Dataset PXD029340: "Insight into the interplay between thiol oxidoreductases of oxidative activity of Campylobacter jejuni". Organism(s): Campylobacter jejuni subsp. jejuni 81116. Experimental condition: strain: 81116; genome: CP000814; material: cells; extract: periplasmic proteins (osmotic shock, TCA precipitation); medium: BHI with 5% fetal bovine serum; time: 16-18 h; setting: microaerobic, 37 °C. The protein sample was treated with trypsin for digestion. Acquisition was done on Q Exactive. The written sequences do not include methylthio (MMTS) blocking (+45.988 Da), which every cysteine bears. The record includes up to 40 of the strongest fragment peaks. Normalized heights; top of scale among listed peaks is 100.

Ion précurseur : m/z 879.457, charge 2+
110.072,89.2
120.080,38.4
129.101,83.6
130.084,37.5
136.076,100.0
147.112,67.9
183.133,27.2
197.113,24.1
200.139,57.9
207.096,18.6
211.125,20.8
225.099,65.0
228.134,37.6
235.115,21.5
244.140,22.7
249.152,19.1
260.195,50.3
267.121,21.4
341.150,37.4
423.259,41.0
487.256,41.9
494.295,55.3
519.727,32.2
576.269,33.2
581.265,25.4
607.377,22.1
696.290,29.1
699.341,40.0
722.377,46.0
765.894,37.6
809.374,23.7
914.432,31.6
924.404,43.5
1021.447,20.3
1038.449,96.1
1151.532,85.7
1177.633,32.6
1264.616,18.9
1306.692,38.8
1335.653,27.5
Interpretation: NLSHEDIDNIIAYIK
Conf.: very high, 99%
Mods: none; Theoretical neutral mass: 1756.8996 Da; Share of listed intensity explained: 77%; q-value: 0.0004; Observed mass: 1756.899 Da; Order not fixed by the main ion series: N1-L2
Marked peaks: 110.072 is immonium H | 129.101 is y1-H2O | 130.084 is y1-NH3 | 136.076 is immonium Y | 147.112 is y1 | 200.139 is a2 | 225.099 is internal SH | 228.134 is b2 | 260.195 is y2 | 423.259 is y3 | 494.295 is y4 | 519.727 is b9++ | 576.269 is b10++ | 581.265 is b5 | 607.377 is y5 | 696.290 is b6 | 722.377 is y12++ | 765.894 is y13++ | 809.374 is b7 | 924.404 is b8 | 1038.449 is b9 | 1151.532 is b10 | 1177.633 is y10 | 1264.616 is b11 | 1306.692 is y11 | 1335.653 is b12